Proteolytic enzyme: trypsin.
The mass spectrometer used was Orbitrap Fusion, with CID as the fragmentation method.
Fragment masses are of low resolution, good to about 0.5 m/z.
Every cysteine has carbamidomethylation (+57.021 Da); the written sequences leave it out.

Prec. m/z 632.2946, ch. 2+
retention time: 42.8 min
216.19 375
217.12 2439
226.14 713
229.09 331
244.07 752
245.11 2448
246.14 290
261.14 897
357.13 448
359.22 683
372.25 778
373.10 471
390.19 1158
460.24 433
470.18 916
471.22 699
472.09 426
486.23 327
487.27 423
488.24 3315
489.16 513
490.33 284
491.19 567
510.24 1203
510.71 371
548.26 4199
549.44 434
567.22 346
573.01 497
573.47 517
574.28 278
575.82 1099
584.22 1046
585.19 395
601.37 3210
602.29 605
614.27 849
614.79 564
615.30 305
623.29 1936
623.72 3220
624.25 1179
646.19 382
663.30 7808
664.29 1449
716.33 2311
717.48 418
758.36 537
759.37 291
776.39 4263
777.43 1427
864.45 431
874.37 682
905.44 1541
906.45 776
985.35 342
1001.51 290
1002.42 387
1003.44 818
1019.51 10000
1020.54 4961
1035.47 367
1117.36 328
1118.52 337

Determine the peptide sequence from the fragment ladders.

The precursor ion (m/z 632.2946, charge 2+) has a neutral mass of 1262.575 Da.

With water plus a proton (19.018) as the starting point, the y ladder from the C-terminus reads:
y2 261.14: +242.12 = a gap that could be E + L/I, or K/Q + N
y3 390.19: +129.05 = E
y4 491.19: +101.00 = T
y5 548.26: +57.07 = G
y6 663.30: +115.04 = D
y7 776.39: +113.09 = L/I
y8 905.44: +129.05 = E
y9 1019.51: +114.07 = N
Remainder from the last y ion to MH+: 244.07 = a gap that could be D + E, or F + P, or L/I + M, or M(+15.99) + P

The b series is read from the N-terminus and starts from a proton (1.007):
b2 245.11: +244.10 = a gap that could be D + E, or F + P, or L/I + M, or M(+15.99) + P
b3 359.22: +114.11 = N
b4 488.24: +129.02 = E
b5 601.37: +113.13 = L/I
b6 716.33: +114.96 = D
b8 874.37: +158.04 = a gap that could be A + S, or G + T
b9 1003.44: +129.07 = E
b10 1117.36: +113.92 = N
Delta mass, final b ion to full peptide (MH+ minus water): 128.21 = K/Q

Putting the steps together: [gap 244.10]NELDGTEN(K/Q). This is not a full sequence. L = Leu or Ile.

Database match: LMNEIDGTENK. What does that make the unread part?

244.10: LM, 244.125 by calculation
The peptide's calculated mass is 1262.581 Da.

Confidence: 99%
Peak annotations: 217.12 (a2) | 244.07 (y2-NH3) | 245.11 (b2) | 261.14 (y2) | 359.22 (b3) | 372.25 (y3-H2O) | 390.19 (y3) | 460.24 (a4) | 470.18 (b4-H2O) | 488.24 (b4) | 489.16 (b4 13C) | 491.19 (y4) | 510.24 (y9^2) | 548.26 (y5) | 549.44 (y5 13C) | 575.82 (y10^2) | 584.22 (b5-NH3) | 585.19 (b5-NH3 13C) | 601.37 (b5) | 602.29 (b5 13C) | 623.72 (prec-H2O^2) | 646.19 (y6-NH3) | 663.30 (y6) | 664.29 (y6 13C) | 716.33 (b6) | 717.48 (b6 13C) | 758.36 (y7-H2O) | 776.39 (y7) | 777.43 (y7 13C) | 874.37 (b8) | 905.44 (y8) | 906.45 (y8 13C) | 985.35 (b9-H2O) | 1001.51 (y9-H2O) | 1002.42 (y9-NH3) | 1003.44 (b9) | 1019.51 (y9) | 1020.54 (y9 13C) | 1117.36 (b10)